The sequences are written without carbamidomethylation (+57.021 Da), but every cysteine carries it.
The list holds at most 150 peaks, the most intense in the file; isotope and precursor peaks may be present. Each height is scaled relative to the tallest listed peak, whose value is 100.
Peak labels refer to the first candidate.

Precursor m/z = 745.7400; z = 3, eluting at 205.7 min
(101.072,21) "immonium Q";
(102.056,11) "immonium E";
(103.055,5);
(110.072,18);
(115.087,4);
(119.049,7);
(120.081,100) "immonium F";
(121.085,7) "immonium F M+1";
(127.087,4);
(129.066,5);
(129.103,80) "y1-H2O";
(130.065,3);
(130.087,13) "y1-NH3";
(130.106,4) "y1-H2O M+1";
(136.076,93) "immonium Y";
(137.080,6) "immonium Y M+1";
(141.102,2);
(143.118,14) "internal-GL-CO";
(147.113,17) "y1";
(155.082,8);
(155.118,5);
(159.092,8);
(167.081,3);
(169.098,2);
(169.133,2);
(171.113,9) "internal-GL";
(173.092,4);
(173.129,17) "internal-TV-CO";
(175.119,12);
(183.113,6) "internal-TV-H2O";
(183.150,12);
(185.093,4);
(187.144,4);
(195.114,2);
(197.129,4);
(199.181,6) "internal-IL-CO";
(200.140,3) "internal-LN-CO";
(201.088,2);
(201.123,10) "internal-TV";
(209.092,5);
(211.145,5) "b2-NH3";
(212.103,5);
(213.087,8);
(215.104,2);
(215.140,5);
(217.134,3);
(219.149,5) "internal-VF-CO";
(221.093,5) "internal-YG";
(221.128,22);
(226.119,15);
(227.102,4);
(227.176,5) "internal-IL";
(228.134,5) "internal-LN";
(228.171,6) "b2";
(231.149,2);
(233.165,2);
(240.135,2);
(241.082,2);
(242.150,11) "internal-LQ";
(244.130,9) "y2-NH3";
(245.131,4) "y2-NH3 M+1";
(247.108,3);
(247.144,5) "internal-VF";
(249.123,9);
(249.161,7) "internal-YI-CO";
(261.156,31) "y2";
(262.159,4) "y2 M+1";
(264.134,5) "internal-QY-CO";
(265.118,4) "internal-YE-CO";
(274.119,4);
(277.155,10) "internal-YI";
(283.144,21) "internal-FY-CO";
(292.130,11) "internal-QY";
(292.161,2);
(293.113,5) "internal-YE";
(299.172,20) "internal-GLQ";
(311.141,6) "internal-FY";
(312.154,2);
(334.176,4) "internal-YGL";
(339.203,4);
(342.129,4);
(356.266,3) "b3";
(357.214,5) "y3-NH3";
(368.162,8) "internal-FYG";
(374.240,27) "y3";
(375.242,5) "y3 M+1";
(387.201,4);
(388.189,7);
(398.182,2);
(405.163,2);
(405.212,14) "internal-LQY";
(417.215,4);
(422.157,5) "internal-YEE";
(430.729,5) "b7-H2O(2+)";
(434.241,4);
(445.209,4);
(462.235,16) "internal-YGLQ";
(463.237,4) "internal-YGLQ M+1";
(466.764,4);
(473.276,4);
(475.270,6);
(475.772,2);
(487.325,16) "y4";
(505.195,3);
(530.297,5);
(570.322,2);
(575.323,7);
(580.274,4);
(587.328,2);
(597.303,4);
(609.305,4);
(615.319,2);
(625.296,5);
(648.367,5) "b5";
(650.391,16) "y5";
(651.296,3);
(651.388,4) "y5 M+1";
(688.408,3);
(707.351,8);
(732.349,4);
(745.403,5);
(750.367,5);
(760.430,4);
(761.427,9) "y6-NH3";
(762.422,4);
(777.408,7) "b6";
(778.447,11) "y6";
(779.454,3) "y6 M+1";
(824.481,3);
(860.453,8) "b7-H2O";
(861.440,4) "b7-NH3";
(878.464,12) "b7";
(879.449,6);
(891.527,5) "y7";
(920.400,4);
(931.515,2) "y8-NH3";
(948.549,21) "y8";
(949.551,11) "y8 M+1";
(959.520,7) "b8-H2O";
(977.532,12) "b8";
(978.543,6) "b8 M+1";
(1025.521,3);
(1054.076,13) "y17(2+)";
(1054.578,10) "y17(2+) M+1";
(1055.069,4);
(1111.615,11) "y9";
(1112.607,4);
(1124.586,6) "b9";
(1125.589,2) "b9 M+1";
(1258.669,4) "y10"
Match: KVKYEETVFYGLQYILNK
ID confidence: confident
Modifications: none; Elemental formula: C107H163N23O29; Calculated mass: 2234.1987 Da; Matched intensity: 71%; Bonds covered: 16 of 17; Source protein: Nicotinamide phosphoribosyltransferase (NAMPT, P43490); Species: Homo sapiens; Measured neutral mass: 2234.198 Da

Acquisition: This one is from Homo sapiens. The protease here was trypsin. Fragmentation was carried out by HCD.